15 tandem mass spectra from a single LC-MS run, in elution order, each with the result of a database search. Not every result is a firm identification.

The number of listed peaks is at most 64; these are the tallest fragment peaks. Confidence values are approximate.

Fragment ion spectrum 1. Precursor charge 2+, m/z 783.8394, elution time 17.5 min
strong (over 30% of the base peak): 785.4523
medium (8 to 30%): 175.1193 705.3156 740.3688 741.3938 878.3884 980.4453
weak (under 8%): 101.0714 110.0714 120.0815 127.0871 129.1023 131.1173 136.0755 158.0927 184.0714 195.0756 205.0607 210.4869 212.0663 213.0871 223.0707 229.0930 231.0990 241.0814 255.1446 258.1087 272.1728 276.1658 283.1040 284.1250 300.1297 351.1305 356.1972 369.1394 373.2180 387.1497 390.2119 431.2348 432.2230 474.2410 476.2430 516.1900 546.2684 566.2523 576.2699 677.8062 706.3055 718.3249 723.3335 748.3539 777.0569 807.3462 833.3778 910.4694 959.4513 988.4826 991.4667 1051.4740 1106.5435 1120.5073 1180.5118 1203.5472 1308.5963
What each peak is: y_1-17 158.0927 | y_1 175.1193 | b_2-17 212.0663 | b_2 229.0930 | y_2 276.1658 | b_3-17 283.1040 | b_3 300.1297 | y_4 476.2430 | y_6 706.3055 | y_7 807.3462 | y_8 878.3884 | y_9 991.4667 | y_10 1120.5073 | y_11-64 1203.5472
Possible peptides:
* NNAM[+15.9949]ELATDDAETR (confidence 99%)
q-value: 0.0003

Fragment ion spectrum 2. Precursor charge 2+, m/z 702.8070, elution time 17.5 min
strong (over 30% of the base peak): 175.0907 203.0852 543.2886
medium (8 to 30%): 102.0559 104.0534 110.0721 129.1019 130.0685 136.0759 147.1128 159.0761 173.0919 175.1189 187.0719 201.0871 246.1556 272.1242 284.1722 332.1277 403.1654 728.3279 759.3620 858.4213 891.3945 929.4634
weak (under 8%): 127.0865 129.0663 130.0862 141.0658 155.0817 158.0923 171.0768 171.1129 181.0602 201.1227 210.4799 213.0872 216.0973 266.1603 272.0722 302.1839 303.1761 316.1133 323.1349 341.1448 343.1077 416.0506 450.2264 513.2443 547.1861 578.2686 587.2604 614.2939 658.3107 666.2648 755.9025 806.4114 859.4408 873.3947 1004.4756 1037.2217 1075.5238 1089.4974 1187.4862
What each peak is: imm(E) 102.0559 | y_1-17 158.0923 | a_2 159.0761 | y_1 175.1189 | b_2 187.0719 | y_2 246.1556 | internal AEA 272.1242 | b_3 316.1133 | y_5 543.2886 | b_5 547.1861 | y_6 658.3107 | y_7 759.3620 | y_8 858.4213 | y_9 929.4634 | y_10 1089.4974
Possible peptides:
* GEEC[+57.0215]AVTDPAEAR (confidence 99%)
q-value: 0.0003

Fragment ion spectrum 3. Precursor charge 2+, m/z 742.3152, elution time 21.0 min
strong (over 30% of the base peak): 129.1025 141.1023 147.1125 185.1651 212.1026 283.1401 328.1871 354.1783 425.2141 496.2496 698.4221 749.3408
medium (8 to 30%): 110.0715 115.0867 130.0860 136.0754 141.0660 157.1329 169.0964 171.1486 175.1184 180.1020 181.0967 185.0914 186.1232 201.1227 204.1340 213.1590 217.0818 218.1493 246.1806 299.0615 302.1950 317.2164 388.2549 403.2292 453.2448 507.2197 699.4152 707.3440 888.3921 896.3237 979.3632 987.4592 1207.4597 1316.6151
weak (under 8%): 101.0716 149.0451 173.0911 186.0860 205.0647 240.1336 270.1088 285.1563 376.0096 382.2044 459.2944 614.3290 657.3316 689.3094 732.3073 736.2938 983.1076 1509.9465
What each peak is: y_1-18 129.1025 | y_1-17 130.0860 | y_1 147.1125 | a_2 185.1651 | y_2-17 201.1227 | b_2 213.1590 | y_2 218.1493 | b_3 328.1871 | y_4 507.2197 | y_6 736.2938 | y_7 896.3237 | y_8-64 979.3632
Possible peptides:
* IVDIM[+15.9949]C[+57.0215]NDC[+57.0215]EAK (confidence 99%)
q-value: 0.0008

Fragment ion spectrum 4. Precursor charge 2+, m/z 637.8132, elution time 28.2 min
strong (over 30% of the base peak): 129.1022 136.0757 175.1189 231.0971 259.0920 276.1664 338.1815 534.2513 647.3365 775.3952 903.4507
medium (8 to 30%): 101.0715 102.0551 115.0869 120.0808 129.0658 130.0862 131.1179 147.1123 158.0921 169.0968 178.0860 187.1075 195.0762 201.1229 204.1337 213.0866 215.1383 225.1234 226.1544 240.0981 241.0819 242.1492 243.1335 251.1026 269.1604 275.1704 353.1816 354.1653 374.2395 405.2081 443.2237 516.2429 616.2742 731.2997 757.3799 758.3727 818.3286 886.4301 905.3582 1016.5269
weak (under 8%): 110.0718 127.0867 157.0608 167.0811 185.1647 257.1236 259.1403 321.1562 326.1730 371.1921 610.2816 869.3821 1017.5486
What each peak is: imm(Q) 101.0715 | a_1 102.0551 | y_1-17 158.0921 | y_1 175.1189 | internal EL-28 215.1383 | internal EL-18 225.1234 | a_2 231.0971 | b_2-18 241.0819 | internal LQ 242.1492 | internal EL 243.1335 | internal QQ 257.1236 | b_2 259.0920 | y_2-17 259.1403 | y_2 276.1664 | internal ELQ-18 353.1816 | b_3-18 354.1653 | internal ELQ 371.1921 | y_3 405.2081 | y_7-18^2+ 443.2237 | y_4-18 516.2429 | y_4 534.2513 | b_5-18 610.2816 | y_5 647.3365 | y_6-18 757.3799 | y_6-17 758.3727 | y_6 775.3952 | y_7-17 886.4301 | y_7 903.4507 | y_8 1016.5269
Possible peptides:
* EELQQIEETR (confidence 99%)
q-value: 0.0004

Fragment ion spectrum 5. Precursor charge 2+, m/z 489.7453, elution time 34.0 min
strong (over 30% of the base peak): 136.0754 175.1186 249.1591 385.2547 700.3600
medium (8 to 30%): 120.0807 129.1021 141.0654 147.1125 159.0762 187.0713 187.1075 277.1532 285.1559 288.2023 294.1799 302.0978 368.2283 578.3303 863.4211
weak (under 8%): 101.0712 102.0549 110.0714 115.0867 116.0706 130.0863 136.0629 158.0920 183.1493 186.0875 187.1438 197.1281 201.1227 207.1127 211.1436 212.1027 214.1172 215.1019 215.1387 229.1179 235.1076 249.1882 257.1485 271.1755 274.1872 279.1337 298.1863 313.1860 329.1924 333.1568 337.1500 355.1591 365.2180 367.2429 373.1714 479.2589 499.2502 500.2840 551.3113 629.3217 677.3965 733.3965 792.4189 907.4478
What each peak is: imm(F) 120.0807 | y_1-18 129.1021 | y_1-17 130.0863 | y_1 147.1125 | a_2 159.0762 | b_2 187.0713 | y_2-17 277.1532 | y_2 294.1799 | b_3 302.0978 | y_3 365.2180 | y_4 479.2589 | y_5 578.3303 | y_6 677.3965 | y_7 792.4189 | y_8 907.4478
Possible peptides:
* ADDVVNAFK (confidence 90%)
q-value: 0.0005
Probably mixed in: IYAEDPLR [z=2] - y_1 175.1186 | y_2 288.2023 | y_3 385.2547 | y_4 500.2840 | y_5 629.3217 | y_6 700.3600 | y_7 863.4211

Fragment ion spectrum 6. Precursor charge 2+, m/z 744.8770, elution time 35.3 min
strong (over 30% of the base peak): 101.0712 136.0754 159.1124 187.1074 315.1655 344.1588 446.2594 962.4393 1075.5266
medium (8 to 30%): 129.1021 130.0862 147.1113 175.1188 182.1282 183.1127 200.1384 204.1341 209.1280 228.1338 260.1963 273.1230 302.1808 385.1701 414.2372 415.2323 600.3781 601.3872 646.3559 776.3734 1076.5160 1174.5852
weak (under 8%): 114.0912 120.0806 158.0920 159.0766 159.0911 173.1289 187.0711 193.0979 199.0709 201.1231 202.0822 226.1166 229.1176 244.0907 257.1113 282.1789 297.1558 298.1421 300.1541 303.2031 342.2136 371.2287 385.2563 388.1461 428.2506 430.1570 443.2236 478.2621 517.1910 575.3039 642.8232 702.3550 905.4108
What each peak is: imm(Q) 101.0712 | y_1-18 129.1021 | y_1-17 130.0862 | y_1 147.1113 | internal GE-28 159.0766 | a_2 159.1124 | internal GE 187.0711 | b_2 187.1074 | internal VQ-28 200.1384 | internal SN 202.0822 | internal VQ 228.1338 | internal NE 244.0907 | y_2 260.1963 | b_3-18 297.1558 | b_3-17 298.1421 | internal LGE 300.1541 | b_3 315.1655 | y_3-18 371.2287 | internal GESN 388.1461 | b_4 414.2372 | y_4-18 428.2506 | internal NEGE 430.1570 | y_4 446.2594 | y_5 575.3039 | y_12-18^2+ 642.8232 | y_7 776.3734 | y_8 905.4108 | y_9 962.4393 | y_10 1075.5266 | y_11 1174.5852
Possible peptides:
* SVQVLGESNEGELK (confidence 99%)
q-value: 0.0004

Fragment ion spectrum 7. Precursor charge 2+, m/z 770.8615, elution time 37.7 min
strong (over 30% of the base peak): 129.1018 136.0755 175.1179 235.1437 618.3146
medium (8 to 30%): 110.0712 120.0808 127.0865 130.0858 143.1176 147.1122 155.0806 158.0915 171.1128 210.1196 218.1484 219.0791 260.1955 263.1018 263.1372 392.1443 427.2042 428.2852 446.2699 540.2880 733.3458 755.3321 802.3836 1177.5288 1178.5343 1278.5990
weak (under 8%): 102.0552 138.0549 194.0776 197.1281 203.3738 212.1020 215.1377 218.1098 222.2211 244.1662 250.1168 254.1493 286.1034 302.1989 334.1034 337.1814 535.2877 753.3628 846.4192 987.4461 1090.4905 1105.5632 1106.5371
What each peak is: imm(E) 102.0552 | imm(Y) 136.0755 | internal GL-28 143.1176 | y_1-17 158.0915 | internal GL 171.1128 | y_1 175.1179 | a_2 235.1437 | b_2 263.1372 | y_4 446.2699 | y_6 618.3146 | y_7 733.3458 | y_8 846.4192 | y_10 1090.4905 | y_11 1177.5288 | y_11 iso1 1178.5343 | y_12 1278.5990
Possible peptides:
* VYTSDELDGDTGLR (confidence 99%)
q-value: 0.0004

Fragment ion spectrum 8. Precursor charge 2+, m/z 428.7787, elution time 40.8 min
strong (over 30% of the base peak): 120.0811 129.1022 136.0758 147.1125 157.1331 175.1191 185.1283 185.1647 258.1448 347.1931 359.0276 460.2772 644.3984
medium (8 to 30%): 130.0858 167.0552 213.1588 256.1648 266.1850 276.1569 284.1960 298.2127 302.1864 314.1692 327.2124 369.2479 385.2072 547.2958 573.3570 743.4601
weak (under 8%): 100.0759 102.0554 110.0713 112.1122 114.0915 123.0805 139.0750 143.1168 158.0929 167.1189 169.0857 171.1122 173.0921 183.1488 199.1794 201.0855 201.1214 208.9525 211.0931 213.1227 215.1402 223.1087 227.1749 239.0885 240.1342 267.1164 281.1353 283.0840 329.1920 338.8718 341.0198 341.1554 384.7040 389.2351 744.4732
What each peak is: imm(E) 102.0554 | y_1-18 129.1022 | y_1-17 130.0858 | internal VA-28 143.1168 | y_1 147.1125 | internal AI-28 157.1331 | internal VA 171.1122 | internal AE-28 173.0921 | internal AI 185.1283 | a_2 185.1647 | internal IL-28 199.1794 | internal AE 201.0855 | b_2 213.1588 | internal IL 227.1749 | y_2-18 258.1448 | b_3-18 266.1850 | y_2 276.1569 | b_3 284.1960 | internal AIL 298.2127 | internal LAE 314.1692 | y_3 347.1931 | internal AILA 369.2479 | y_4 460.2772 | y_5 573.3570 | y_6 644.3984 | y_7 743.4601
Possible peptides:
* IVAILAEK (confidence 99%)
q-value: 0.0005

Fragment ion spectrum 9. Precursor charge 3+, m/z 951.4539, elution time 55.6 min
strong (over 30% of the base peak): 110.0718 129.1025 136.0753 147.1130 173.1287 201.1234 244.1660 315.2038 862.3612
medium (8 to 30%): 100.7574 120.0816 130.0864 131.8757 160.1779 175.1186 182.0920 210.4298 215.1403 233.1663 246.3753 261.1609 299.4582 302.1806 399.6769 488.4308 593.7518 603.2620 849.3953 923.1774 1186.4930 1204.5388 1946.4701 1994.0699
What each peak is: y_1-18 129.1025 | y_1-17 130.0864 | y_1 147.1130 | a_2 173.1287 | b_2 201.1234 | y_2 244.1660 | y_3 315.2038 | b_12-18^2+ 593.7518 | b_8 862.3612
Possible peptides:
* TVGDDKDMPTGSIVVNSSC[+57.0215]M[+15.9949]GASVIAPK (confidence 60%)

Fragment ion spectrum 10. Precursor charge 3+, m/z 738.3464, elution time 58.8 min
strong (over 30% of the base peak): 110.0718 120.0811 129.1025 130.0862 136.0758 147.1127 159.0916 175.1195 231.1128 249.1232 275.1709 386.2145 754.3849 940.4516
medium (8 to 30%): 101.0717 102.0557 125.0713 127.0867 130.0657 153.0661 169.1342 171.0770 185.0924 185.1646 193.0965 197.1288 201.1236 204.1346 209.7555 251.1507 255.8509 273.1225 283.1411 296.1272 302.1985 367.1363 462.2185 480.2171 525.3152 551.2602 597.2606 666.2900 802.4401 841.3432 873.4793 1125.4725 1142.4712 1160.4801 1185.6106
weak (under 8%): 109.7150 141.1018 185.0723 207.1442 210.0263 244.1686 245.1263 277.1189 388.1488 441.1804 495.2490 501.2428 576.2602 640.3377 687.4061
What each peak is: a_1 102.0557 | imm(H) 110.0718 | imm(F) 120.0811 | y_1-18 129.1025 | y_1-17 130.0862 | y_1 147.1127 | imm(W) 159.0916 | internal TV 201.1236 | y_2 204.1346 | a_2 249.1232 | internal HL 251.1507 | y_3 275.1709 | b_2 277.1189 | internal NDH 367.1363 | b_3-18 388.1488 | y_8-17^2+ 462.2185 | internal NDHL 480.2171 | y_5 525.3152 | y_6 640.3377 | y_7 754.3849 | b_8-18 841.3432 | y_8 940.4516 | b_11-18 1142.4712 | b_11 1160.4801
Possible peptides:
* EFEASHGTVSDLWNDHLAGK (confidence 90%)
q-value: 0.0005

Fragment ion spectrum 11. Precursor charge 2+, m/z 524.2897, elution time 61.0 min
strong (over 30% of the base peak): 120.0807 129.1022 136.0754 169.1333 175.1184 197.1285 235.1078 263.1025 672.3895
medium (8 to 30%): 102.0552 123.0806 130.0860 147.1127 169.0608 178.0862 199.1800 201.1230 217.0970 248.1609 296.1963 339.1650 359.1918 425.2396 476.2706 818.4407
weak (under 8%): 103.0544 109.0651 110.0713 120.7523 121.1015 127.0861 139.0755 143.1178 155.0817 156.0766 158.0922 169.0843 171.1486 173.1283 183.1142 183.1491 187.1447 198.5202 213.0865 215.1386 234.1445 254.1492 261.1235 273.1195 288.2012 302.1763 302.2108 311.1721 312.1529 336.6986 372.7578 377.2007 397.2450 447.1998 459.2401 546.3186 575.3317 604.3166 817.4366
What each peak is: imm(E) 102.0552 | imm(F) 120.0807 | y_1-18 129.1022 | y_1-17 130.0860 | y_1 147.1127 | a_2 235.1078 | y_2 248.1609 | b_2 263.1025 | internal PVV 296.1963 | y_6^2+ 336.6986 | y_3-18 359.1918 | y_3 377.2007 | internal DIPV 425.2396 | y_4-17 459.2401 | y_4 476.2706 | y_5 575.3317 | y_6 672.3895
Possible peptides:
* FDIPVVETK (confidence 99%)
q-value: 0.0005

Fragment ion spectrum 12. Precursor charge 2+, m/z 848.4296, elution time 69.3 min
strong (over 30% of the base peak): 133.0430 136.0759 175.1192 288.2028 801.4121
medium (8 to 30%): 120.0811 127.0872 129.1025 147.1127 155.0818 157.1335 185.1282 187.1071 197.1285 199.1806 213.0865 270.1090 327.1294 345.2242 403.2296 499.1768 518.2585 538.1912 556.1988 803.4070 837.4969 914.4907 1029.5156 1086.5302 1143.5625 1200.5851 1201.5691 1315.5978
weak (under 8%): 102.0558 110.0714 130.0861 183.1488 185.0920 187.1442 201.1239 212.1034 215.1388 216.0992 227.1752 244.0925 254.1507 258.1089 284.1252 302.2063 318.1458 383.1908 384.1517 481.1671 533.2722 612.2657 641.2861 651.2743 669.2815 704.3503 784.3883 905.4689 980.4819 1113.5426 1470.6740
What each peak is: internal GP-28 127.0872 | internal GP 155.0818 | y_1 175.1192 | internal PS 185.0920 | internal SV 187.1071 | a_2 199.1806 | internal PD 213.0865 | b_2 227.1752 | internal GPD 270.1090 | y_2 288.2028 | internal GPDG 327.1294 | internal LGPD 383.1908 | internal PDGGG 384.1517 | y_3 403.2296 | internal PDGGGD 499.1768 | y_4 518.2585 | y_6 704.3503 | y_7-17 784.3883 | y_7 801.4121 | y_8 914.4907 | y_9 1029.5156 | y_10 1086.5302 | y_11 1143.5625 | y_12 1200.5851 | y_13 1315.5978
Possible peptides:
* LLGPDGGGDIPSVDDIR (confidence 99%)
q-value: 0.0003

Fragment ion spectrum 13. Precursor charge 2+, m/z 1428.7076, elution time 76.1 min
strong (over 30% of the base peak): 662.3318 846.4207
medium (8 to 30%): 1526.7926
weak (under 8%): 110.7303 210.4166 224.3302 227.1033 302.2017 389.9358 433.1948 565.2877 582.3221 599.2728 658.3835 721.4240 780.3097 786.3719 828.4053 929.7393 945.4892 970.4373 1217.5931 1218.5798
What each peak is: internal PE 227.1033 | y_5 565.2877 | internal PLVSNA 582.3221 | y_6 662.3318 | y_8-18 828.4053 | y_8 846.4207 | y_9 945.4892 | y_12 1217.5931 | y_15 1526.7926
Possible peptides:
* ETPEGGTGSLSNSIPLVSNAVPSPTSETK (confidence 60%)

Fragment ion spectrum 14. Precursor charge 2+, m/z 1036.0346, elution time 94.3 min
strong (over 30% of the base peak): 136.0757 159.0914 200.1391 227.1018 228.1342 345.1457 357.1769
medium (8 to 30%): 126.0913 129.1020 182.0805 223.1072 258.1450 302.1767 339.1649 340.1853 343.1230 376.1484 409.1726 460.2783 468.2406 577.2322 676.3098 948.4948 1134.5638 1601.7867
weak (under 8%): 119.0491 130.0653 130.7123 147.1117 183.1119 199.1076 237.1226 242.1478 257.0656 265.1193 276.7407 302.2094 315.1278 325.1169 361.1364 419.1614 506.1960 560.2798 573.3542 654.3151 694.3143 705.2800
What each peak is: y_1-18 129.1020 | imm(Y) 136.0757 | y_1 147.1117 | internal PE-28 199.1076 | a_2 200.1391 | internal PE 227.1018 | b_2 228.1342 | internal LQ 242.1478 | y_2-18 258.1450 | internal QGE 315.1278 | b_3-18 339.1649 | internal ELP 340.1853 | b_3 357.1769 | internal PYD 376.1484 | y_4 460.2783 | internal PELQ 468.2406 | y_5 573.3542 | y_8 948.4948 | y_10 1134.5638 | y_14 1601.7867
Possible peptides:
* NIELPELQGEPYDIAIEK (confidence 90%)
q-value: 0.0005

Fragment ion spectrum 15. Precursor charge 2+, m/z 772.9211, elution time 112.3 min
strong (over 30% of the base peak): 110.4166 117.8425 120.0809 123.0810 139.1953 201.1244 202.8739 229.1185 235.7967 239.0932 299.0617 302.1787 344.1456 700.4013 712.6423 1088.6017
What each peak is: imm(F) 120.0809 | a_2 201.1244 | b_2 229.1185 | b_3 344.1456 | y_6 700.4013 | y_9 1088.6017
Possible peptides:
* DLDIQFLPDSIIR (confidence 90%)
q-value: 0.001

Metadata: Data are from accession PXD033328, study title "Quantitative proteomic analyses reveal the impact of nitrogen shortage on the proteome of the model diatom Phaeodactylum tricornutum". Sample origin: Phaeodactylum tricornutum. Conditions of this sample: strain: Pt1 CCMP2561; material: cells; time: 7 days. Digested with trypsin. The fragmentation method was HCD, and the measurements were made on Q Exactive HF.